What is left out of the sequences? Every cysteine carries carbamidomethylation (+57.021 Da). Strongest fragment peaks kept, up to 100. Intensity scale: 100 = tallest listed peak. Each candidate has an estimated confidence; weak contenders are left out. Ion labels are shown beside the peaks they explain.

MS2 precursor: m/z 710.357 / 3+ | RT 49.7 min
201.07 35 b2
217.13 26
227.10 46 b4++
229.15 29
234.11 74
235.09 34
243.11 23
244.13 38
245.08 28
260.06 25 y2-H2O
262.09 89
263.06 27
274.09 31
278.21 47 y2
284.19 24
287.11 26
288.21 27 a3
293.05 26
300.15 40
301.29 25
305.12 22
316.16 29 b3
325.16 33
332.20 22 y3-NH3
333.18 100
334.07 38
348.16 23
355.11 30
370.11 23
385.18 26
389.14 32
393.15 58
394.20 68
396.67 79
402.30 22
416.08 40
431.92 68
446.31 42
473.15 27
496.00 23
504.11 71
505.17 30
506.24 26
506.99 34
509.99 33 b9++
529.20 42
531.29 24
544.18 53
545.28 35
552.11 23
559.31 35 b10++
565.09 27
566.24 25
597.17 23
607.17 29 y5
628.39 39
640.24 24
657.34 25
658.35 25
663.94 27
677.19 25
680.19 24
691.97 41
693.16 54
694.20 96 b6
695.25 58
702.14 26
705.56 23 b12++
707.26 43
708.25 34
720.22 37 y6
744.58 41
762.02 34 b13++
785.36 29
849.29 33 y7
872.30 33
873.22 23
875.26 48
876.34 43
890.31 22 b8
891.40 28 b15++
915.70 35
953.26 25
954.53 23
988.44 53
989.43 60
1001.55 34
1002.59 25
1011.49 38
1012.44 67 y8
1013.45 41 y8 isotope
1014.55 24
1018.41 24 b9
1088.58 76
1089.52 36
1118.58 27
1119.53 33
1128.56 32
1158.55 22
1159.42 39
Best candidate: SLDHLQPVQVYELEEAMK
P(correct): 99%
Mods: none; Monoisotopic mass: 2128.0511 Da; Cleavages seen: 12 of 17; From protein: DNA mismatch repair protein MutS (mutS, P49849); Protein positions: 234-251; Precursor neutral mass: 2128.049 Da; Order taken from the database: S1-L2, L5-Q6, P7-V8, M17-K18

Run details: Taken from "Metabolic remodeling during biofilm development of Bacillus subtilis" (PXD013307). The biological source of the sample is Bacillus subtilis subsp. subtilis NCIB 3610 = ATCC 6051 = DSM 10. Sample conditions: strain: NCIB 3610; material: pellicle biofilm cells; time: 32 h. Proteolytic enzyme: trypsin. For these spectra the fragmentation method was HCD. Expect fragment mass errors of up to 0.5 m/z.